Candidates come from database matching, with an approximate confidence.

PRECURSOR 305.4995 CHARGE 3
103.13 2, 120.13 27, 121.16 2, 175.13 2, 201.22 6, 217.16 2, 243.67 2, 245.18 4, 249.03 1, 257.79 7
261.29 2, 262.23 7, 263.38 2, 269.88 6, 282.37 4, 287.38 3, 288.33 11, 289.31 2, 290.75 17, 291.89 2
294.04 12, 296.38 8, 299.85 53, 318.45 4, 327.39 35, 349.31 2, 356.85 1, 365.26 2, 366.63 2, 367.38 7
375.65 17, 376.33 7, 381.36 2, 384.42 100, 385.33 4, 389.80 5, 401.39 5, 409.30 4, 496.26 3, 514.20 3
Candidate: FNDHLLR (confidence 0.99)
Modified residues: none
Bond coverage: 5 of 6
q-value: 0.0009
What each peak is: 120.13 (Imm-F); 245.18 (b2-NH3); 257.79 (b4++); 262.23 (b2); 269.88 (y4++); 288.33 (y2); 299.85 (precursor-H2O+++); 327.39 (y5++); 349.31 (a3); 375.65 (y6-H2O++ or y6-NH3++); 384.42 (y6++); 401.39 (y3); 514.20 (b4)

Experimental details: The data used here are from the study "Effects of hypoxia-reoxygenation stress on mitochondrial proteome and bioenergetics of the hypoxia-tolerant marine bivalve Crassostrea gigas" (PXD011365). In terms of species, the sample is from Magallana gigas. Peptides were generated by digestion with trypsin. Fragments were measured at unit resolution, so match them within 0.5 m/z.